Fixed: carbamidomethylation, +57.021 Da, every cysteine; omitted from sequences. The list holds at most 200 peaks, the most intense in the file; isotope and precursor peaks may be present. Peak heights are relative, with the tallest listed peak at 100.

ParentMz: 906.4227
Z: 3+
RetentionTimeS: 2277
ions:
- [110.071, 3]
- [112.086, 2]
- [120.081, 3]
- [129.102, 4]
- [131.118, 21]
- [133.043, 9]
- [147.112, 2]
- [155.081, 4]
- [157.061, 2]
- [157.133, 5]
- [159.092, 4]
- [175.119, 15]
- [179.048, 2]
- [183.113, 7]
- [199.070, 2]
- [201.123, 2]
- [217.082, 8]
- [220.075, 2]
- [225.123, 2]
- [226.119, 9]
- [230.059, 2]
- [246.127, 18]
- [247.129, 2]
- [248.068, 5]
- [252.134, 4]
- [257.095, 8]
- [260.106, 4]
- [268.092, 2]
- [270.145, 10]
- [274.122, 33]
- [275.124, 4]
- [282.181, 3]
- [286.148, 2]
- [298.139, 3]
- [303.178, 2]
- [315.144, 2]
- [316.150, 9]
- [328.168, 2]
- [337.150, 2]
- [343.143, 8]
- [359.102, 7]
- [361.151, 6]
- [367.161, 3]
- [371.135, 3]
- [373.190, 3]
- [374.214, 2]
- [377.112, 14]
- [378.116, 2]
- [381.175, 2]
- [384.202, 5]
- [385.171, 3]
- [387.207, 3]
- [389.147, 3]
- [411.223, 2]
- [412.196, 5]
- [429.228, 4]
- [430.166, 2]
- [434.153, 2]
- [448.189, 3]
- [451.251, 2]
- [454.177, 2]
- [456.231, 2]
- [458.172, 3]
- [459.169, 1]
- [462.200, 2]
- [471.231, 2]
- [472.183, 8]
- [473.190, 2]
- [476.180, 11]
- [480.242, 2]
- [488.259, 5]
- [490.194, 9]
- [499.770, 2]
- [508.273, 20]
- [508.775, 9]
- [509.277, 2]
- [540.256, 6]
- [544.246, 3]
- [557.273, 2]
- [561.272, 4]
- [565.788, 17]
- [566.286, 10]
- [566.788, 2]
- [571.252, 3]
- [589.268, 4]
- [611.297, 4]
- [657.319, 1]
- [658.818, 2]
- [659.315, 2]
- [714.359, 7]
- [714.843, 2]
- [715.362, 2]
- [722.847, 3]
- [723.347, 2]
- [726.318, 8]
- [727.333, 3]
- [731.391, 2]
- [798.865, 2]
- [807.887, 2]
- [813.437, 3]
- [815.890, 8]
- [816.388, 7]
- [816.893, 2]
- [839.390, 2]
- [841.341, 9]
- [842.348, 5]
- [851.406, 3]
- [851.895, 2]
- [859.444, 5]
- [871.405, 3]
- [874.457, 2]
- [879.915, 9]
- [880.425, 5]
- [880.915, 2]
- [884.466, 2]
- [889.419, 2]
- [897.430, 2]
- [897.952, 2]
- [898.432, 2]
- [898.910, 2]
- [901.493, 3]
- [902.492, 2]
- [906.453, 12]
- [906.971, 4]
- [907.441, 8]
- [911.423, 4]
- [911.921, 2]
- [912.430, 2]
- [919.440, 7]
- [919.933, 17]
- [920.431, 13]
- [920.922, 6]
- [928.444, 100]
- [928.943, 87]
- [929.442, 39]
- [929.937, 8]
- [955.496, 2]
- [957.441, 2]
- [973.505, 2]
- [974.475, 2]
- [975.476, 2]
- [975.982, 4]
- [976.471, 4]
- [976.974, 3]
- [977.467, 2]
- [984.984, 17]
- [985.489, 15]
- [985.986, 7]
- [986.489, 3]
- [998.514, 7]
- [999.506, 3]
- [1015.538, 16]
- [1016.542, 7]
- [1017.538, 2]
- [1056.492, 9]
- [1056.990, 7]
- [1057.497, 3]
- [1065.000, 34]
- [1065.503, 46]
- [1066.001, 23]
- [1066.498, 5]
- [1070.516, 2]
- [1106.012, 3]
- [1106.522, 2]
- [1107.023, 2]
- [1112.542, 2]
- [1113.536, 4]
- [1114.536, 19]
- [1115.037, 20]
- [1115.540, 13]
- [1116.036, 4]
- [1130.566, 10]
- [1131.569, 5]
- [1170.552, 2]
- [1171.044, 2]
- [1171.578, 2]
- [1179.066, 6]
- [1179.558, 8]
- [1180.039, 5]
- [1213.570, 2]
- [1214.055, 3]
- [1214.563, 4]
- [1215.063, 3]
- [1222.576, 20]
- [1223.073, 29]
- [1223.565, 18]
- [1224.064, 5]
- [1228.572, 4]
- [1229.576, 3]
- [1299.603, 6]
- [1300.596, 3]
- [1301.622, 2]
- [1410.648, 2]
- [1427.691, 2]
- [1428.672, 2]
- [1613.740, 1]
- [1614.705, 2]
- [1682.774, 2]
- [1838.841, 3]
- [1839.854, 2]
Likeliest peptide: LCSEVCLPGAWQADDNAVSRNAQR - 99%
Modified residues: only the fixed ones
Chemical formula: C111H177N37O39S2
Calculated monoisotopic mass: 2716.2446 Da
Precursor mass error: +0.6 ppm
Intensity explained: 81%
Bonds covered: 19 of 23
Stretches of unproven order: L1-C2, A13-D14, A17-V18, S19-R20
Marked peaks: 112.086 is imm(R-NH3); 133.043 is imm(C(cam)); 155.081 is PG internal; 159.092 is imm(W); 175.119 is y1; 199.070 is SE-H2O internal; 217.082 is SE internal; 220.075 is CS-CO internal; 226.119 is PGA internal; 230.059 is CS-H2O internal; 246.127 is a2; 247.129 is a2 iso1; 248.068 is CS internal; 260.106 is VC internal; 274.122 is b2; 275.124 is b2 iso1; 286.148 is y2-NH3; 298.139 is SEV-H2O internal; 303.178 is y2; 315.144 is WQ internal; 316.150 is SEV internal; 343.143 is b3-H2O; 359.102 is CSE-H2O internal; 361.151 is b3; 373.190 is VCL internal; 374.214 is y3; 377.112 is CSE internal; 378.116 is CSE internal iso1; 389.147 is EVC internal; 412.196 is PGAW internal; 451.251 is y8^2; 462.200 is a4; 471.231 is y4-NH3; 472.183 is b4-H2O; 473.190 is b4-H2O iso1; 476.180 is CSEV internal; 488.259 is y4; 490.194 is b4; 508.273 is y9^2; 508.775 is y9^2 iso1; 509.277 is y9^2 iso2; 540.256 is PGAWQ internal; 557.273 is y10-NH3^2; 561.272 is a5; 565.788 is y10^2; 566.286 is y10^2 iso1; 566.788 is y10^2 iso2; 571.252 is b5-H2O; 589.268 is b5; 611.297 is PGAWQA internal; 658.818 is y12^2; 659.315 is y12^2 iso1; 714.359 is y6-NH3; 715.362 is y6-NH3 iso1; 722.847 is y13^2; 723.347 is y13^2 iso1; 731.391 is y6; 813.437 is y7-NH3; 815.890 is y14^2; 816.388 is y14^2 iso1; 816.893 is y14^2 iso2; 851.406 is y15^2; 871.405 is y16-NH3^2; 879.915 is y16^2; 880.425 is y16^2 iso1; 884.466 is y8-NH3; 901.493 is y8; 902.492 is y8 iso1; 919.440 is y17-H2O^2; 919.933 is y17-NH3^2; 920.431 is y17-NH3^2 iso1; 928.444 is y17^2; 928.943 is y17^2 iso1; 929.442 is y17^2 iso2; 929.937 is y17^2 iso3; 975.982 is y18-H2O^2; 976.471 is y18-NH3^2; 976.974 is y18-NH3^2 iso1; 984.984 is y18^2; 985.489 is y18^2 iso1; 985.986 is y18^2 iso2; 986.489 is y18^2 iso3; 998.514 is y9-NH3; 1015.538 is y9; 1016.542 is y9 iso1; 1017.538 is y9 iso2; 1056.492 is y19-NH3^2; 1056.990 is y19-NH3^2 iso1; 1057.497 is y19-NH3^2 iso2; 1065.000 is y19^2; 1065.503 is y19^2 iso1; 1066.001 is y19^2 iso2; 1066.498 is y19^2 iso3; 1106.012 is y20-NH3^2; 1106.522 is y20-NH3^2 iso1; 1107.023 is y20-NH3^2 iso2; 1113.536 is y10-NH3; 1114.536 is y20^2; 1115.037 is y20^2 iso1; 1115.540 is y20^2 iso2; 1116.036 is y20^2 iso3; 1130.566 is y10; 1131.569 is y10 iso1; 1170.552 is y21-NH3^2; 1171.044 is y21-NH3^2 iso1; 1179.066 is y21^2; 1179.558 is y21^2 iso1; 1213.570 is y22-H2O^2; 1214.055 is y22-NH3^2; 1214.563 is y22-NH3^2 iso1; 1215.063 is y22-NH3^2 iso2; 1222.576 is y22^2; 1223.073 is y22^2 iso1; 1223.565 is y22^2 iso2; 1224.064 is y22^2 iso3; 1228.572 is y11-NH3; 1229.576 is y11-NH3 iso1; 1299.603 is y12-NH3; 1300.596 is y12-NH3 iso1; 1613.740 is y14-NH3; 1838.841 is y17-NH3; 1839.854 is y17-NH3 iso1

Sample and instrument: Sample conditions: run type: standard. The fragmentation method was HCD. Material: synthetic peptides.